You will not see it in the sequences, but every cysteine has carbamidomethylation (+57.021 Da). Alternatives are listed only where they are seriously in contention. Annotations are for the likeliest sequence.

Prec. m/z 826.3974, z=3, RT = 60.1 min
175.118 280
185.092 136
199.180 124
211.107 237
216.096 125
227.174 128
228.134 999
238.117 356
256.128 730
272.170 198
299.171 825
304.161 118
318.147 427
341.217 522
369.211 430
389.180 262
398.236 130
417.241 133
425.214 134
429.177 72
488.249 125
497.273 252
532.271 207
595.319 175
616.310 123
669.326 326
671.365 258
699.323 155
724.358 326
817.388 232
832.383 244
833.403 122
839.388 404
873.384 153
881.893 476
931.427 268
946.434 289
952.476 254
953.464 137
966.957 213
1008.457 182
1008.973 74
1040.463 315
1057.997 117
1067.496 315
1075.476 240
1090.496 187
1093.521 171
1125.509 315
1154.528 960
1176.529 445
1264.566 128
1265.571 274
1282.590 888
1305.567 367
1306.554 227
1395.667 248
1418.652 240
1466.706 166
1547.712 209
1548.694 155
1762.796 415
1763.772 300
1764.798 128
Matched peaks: 175.12 (y1+) | 211.11 (b2-NH3+) | 216.10 (int. SQ) | 228.13 (b2+) | 299.17 (b3+) | 304.16 (y2+) | 318.15 (int. AVM(ox)) | 398.24 (b4+) | 417.24 (y3+) | 532.27 (y4+) | 616.31 (b6+) | 669.33 (y5+) | 832.38 (y6+) | 873.38 (y14-NH3++) | 881.89 (y14++) | 931.43 (y15++) | 946.43 (y7+) | 966.96 (y16++) | 1040.46 (y17++) | 1075.48 (y8+) | 1093.52 (y19-CH4SO++) | 1125.51 (y19++) | 1176.53 (y9+) | 1305.57 (y10+) | 1418.65 (y11+) | 1547.71 (y12+) | 1762.80 (y14+)
Likeliest peptide: VQAVM(ox)AVSQELETENYHDIER (prob. 90%)
Modified residues: oxidation on M5
Molecular formula: C104H165N29O39S
Backbone bonds with an ion: 18 of 20
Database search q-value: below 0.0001

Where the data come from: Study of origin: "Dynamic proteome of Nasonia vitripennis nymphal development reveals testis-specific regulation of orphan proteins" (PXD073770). Sampled organism(s): Nasonia vitripennis. Digestion enzyme: trypsin. Acquisition was done on Q Exactive HF.